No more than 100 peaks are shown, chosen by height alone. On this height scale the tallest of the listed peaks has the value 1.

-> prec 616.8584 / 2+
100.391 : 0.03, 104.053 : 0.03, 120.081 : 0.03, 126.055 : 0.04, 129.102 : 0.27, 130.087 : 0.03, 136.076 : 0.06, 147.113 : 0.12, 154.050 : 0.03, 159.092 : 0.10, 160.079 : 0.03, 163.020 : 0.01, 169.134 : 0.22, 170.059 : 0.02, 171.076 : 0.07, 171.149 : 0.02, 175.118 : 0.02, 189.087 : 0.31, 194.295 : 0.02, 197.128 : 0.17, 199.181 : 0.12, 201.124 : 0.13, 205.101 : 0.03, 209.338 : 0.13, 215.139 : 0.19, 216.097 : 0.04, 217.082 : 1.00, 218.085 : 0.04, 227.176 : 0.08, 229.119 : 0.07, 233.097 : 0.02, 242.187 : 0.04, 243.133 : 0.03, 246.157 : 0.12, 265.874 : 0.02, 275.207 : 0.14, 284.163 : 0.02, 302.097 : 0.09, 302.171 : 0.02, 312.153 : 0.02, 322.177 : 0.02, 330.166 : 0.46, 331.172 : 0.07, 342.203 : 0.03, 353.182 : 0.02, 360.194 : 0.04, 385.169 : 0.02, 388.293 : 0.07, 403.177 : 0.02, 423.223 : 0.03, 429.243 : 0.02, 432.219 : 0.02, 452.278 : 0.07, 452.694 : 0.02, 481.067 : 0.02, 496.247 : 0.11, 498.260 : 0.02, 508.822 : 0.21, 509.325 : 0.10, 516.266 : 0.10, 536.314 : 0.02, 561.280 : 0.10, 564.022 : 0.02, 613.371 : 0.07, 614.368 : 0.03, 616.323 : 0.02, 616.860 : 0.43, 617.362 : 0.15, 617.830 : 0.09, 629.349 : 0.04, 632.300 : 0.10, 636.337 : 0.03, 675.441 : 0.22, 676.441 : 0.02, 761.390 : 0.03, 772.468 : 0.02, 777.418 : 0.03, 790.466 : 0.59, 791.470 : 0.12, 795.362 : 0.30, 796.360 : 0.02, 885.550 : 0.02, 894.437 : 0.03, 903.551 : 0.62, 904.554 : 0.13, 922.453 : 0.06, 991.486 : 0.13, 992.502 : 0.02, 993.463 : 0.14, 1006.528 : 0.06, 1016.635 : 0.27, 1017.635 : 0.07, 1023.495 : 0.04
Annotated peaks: 147.113 is y1 +K; 275.207 is y2 +K; 388.293 is y3 +I; 675.441 is y6 +SSL; 790.466 is y7 +D; 903.551 is y8 +I; 452.278 is y8²⁺; 1016.635 is y9 +I; 508.822 is y9²⁺; 217.082 is b2 +SE; 330.166 is b3 +I; 129.102 is y1-H2O; 130.087 is y1-NH3; 312.153 is b3-H2O; 189.087 is a2; 302.171 is a3; 616.860 is p²⁺; 199.181 is internal II-CO; 201.124 is internal SL; 227.176 is internal II; 229.119 is internal ID; 242.187 is internal IK; 342.203 is internal IID; 218.085 is b2 13C; 331.172 is b3 13C; 509.325 is y9²⁺ 13C; 617.362 is p²⁺ 13C; 676.441 is y6 13C; 791.470 is y7 13C; 904.554 is y8 13C; 1017.635 is y9 13C
Peptide call: SEIIDSSLIKK [firm, 99%]
Modified residues: none
Elemental formula: C54H97N13O19
Calculated monoisotopic mass: 1231.7024 Da
Precursor error: -0.1 ppm
Intensity explained: 63%
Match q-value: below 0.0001
Species: Liquorilactobacillus hordei
Neutral mass: 1231.702 Da
Probably mixed in: EIPVYAEADAR, charge 2, m/z 617.31; its peaks: 175.118 is y1; 243.133 is b2; 246.157 is y2; 432.219 is y4; 632.300 is y6; 795.362 is y7; 894.437 is y8; 991.486 is y9

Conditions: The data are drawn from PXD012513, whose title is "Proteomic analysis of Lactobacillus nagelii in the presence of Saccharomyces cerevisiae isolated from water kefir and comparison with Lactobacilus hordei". The sample: organism: Liquorilactobacillus hordei; strain: TMW 1.1822; material: whole culture cells; treatment: none (single culture); time: 10 hour; medium: water kefir medium. The digest was prepared with trypsin. Fragment spectra were generated by HCD and measured on Q Exactive HF.